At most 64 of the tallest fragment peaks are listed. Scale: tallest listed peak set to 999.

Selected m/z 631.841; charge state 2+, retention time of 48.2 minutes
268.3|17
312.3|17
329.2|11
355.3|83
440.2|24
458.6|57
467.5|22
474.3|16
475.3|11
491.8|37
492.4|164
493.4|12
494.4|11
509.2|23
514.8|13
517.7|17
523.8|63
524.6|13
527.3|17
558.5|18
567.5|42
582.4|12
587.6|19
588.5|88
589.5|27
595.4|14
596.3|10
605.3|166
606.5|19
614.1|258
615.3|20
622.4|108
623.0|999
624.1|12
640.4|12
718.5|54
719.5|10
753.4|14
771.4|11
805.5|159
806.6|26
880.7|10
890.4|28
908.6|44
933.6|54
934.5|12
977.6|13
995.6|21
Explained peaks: 355.3 y3 +SSR[Label:13C(6)]; 492.4 y4 +H; 605.3 y5 +L; 718.5 y6 +L; 805.5 y7 +S; 933.6 y8 +Q; 467.5 y8 2+; 567.5 y10 2+ +SL; 908.6 b8; 995.6 b9 +S; 588.5 y5-NH3; 440.2 b4-H2O; 890.4 b8-H2O; 623.0 prec-H2O 2+; 493.4 y4 iso1; 589.5 y5-NH3 iso1; 719.5 y6 iso1; 806.6 y7 iso1; 934.5 y8 iso1
Rank 1: ESLQSLLHSSR[Label:13C(6)]
Match probability: 0.99
Alternatives: -
Modifications: a heavy SILAC label on R11; Chemical formula: C46[13C]6H89N17O19; Theoretical neutral mass: 1261.6722 Da; Intensity explained: 70%; Protein: Protein FAM91A1 (Fam91a1, Q3UVG3); Location: 753-763; Protein's organism: Mus musculus

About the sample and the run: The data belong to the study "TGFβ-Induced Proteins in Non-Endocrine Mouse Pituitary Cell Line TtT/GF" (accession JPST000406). Source species: Mus musculus. The protease here was trypsin. Analysis was carried out on LTQ Orbitrap. Low-resolution MS/MS; allow 0.5 m/z on fragment masses.